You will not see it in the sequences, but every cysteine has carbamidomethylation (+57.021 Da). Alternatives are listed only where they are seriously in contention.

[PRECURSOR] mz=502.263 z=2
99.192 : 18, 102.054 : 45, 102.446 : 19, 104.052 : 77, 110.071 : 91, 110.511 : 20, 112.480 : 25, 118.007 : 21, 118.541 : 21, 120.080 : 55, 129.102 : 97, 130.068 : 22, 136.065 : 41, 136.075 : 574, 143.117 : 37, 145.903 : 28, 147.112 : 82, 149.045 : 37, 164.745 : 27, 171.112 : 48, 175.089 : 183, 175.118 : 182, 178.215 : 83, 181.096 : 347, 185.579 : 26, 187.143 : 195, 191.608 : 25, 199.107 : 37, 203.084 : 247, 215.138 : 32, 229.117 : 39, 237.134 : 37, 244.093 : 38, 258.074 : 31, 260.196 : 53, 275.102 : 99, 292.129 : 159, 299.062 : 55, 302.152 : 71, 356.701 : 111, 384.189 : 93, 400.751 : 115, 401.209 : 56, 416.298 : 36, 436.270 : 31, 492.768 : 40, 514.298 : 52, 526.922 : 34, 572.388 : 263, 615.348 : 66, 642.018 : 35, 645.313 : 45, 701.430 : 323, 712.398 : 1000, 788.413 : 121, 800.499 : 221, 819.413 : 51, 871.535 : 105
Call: YQPTLPER 0.99
Modifications: none
Molecular formula: C45H70N12O14
Calculated monoisotopic mass: 1002.5134 Da
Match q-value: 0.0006
Measured neutral mass: 1002.511 Da
Identified fragments: 175.118 = y1; 401.209 = y3; 514.298 = y4; 615.348 = y5; 712.398 = y6; 356.701 = y6^2; 292.129 = b2; 384.189 = y3-17; 275.102 = b2-17; 102.054 = Imm-E; 136.075 = Imm-Y

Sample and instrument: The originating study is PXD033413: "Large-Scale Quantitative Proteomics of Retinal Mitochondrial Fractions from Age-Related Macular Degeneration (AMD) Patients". The material is from Homo sapiens. Recorded for this sample: material: retinal pigment epithelium, organelle-enriched fraction; clinical group: no AMD (Minnesota Grading System stage 1). The peptides come from proteins digested with trypsin. The mass spectrometer used for acquisition was Orbitrap Fusion Lumos.